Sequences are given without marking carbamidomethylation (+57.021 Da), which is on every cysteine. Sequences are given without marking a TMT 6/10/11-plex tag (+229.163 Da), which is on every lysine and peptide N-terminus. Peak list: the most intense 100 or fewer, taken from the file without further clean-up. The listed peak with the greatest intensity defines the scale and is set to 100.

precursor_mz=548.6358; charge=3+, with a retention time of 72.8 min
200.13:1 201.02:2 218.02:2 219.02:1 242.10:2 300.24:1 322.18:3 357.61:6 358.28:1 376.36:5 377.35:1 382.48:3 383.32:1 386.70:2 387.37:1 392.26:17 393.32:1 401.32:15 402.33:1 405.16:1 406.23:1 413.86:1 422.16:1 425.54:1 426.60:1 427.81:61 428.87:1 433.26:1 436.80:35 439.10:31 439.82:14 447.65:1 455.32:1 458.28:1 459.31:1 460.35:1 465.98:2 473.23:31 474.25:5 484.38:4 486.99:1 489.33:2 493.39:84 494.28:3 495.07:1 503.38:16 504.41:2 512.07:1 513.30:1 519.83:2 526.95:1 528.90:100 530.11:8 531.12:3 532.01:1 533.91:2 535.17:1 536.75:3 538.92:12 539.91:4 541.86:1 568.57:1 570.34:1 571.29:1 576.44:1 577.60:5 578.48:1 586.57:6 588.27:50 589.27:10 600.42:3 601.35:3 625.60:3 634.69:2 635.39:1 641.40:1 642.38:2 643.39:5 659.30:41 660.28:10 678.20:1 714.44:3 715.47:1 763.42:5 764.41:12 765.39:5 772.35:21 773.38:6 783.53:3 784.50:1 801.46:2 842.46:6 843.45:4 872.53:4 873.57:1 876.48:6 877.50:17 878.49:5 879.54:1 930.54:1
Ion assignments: 473.23 is y4 | 588.27 is y5 +D | 659.30 is y6 +A | 772.35 is y7 +L | 643.39 is b5 | 714.44 is b6 +A | 801.46 is b7 +S | 401.32 is b7^2 | 872.53 is b8 +A | 436.80 is b8^2 | 493.39 is b9^2 +L | 528.90 is b10^2 +A | 392.26 is b7-H2O^2 | 427.81 is b8-H2O^2 | 474.25 is y4+i | 589.27 is y5+i | 660.28 is y6+i | 715.47 is b6+i | 773.38 is y7+i | 873.57 is b8+i
First choice: SAAAIASALADPSNR
Match probability: 99%
Could also be: none found
Modifications: only the fixed ones; Theoretical neutral mass: 1642.8841 Da; From protein: D-alanine--D-alanine ligase (ddl, Q31KL4); Position in protein: 23-37; Organism: Synechococcus elongatus; Observed mass: 1642.886 Da; Order not shown by the fragments: S1-I5, P12-R15

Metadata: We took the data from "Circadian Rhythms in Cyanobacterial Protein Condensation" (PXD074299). Sample from Synechococcus elongatus PCC 7942 = FACHB-805. Digested with trypsin. Data were collected with CID fragmentation on Orbitrap Fusion Lumos. Fragments were measured at unit resolution, so match them within 0.5 m/z.